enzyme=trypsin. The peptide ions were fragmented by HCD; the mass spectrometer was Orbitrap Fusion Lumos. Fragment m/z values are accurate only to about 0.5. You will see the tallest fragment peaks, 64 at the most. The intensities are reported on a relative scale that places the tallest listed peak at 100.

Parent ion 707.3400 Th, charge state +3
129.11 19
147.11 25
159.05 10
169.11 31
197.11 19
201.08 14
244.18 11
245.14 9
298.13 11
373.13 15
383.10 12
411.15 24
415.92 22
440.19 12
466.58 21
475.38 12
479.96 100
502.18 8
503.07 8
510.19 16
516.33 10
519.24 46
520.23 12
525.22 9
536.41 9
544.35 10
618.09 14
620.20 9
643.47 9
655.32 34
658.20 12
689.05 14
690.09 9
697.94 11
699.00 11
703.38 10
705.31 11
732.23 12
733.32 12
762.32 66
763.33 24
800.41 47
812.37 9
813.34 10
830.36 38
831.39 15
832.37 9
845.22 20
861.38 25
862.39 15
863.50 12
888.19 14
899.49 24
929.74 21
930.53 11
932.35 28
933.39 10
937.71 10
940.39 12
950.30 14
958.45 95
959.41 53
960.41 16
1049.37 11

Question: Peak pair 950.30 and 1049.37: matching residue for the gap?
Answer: A gap of 99.07 fits valine (V), residue mass 99.07.

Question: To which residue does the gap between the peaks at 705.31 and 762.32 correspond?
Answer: The residue matching the gap of 57.01 is glycine (G), residue mass 57.02.

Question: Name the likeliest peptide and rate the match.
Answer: KDEPM[Oxidation]DMSVIPVGGEPFQK
Match probability: 90%
Runners-up: KDEPMDM[Oxidation]SVIPVGGEPFQK - 5%

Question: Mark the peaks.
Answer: {"147.11": "y1", "244.18": "b2", "373.13": "b3", "479.96": "y9++", "502.18": "y4-NH3", "516.33": "b9-H2O++", "519.24": "y4", "520.23": "y4 M+1", "525.22": "b9++", "536.41": "y10++", "705.31": "y6", "732.23": "b6", "762.32": "y7", "763.33": "y7 M+1", "845.22": "b7-H2O", "861.38": "y8", "862.39": "y8 M+1", "932.35": "b8-H2O", "933.39": "b8-H2O M+1", "950.30": "b8", "958.45": "y9", "959.41": "y9 M+1", "1049.37": "b9"}

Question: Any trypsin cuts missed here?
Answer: 1 missed, following K1.